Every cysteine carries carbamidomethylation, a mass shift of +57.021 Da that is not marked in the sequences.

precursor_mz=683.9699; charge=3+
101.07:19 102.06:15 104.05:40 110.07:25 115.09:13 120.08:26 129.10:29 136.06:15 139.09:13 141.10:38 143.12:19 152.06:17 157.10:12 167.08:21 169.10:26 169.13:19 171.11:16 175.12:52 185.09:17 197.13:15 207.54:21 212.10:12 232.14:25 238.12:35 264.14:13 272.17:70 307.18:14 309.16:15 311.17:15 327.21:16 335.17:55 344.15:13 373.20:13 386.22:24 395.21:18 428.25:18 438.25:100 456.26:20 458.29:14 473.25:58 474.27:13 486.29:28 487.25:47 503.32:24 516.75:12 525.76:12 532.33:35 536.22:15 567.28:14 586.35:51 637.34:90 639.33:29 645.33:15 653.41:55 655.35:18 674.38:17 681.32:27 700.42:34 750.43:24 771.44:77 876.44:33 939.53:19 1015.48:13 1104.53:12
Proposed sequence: AVSHPFPAS[Phospho]PMIAQPS[Phospho]PR
Chance of being right: 99%
Modified residues: phosphorylation on S9 and phosphorylation on S16; Monoisotopic mass: 2048.8944 Da; Precursor error: -3.2 ppm; Share of listed intensity explained: 37%; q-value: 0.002; Protein: RTA1-domain-containing protein (NCU03863, Q7RW71); Position in protein: 364-381
Peak annotations: y4-H3PO4 (438.25) | y6-H3PO4 (637.34) | y2 (272.17) | y1 (175.12) | b10-H3PO4^2 (487.25) | immonium M (104.05) | b9-H3PO4 (876.44) | b6 (639.33) | immonium F (120.08) | immonium H (110.07) | y7-H3PO4 (750.43) | a2 (143.12) | immonium Q (101.07) | b4 (395.21) | b2 (171.11) | y4 (536.22) | b11-H3PO4 (1104.53)

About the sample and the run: Organism of origin: Neurospora crassa. Experimental condition: strain: FGSC 2489; genotype: wild type; medium: Vogel's salts, pre-grown on 2% sucrose; treatment: glucomannodextrins; dose: 2 mM; time: 2 minute; extract: IMAC phosphopeptide enrichment. enzyme=trypsin. Data acquired on Q Exactive.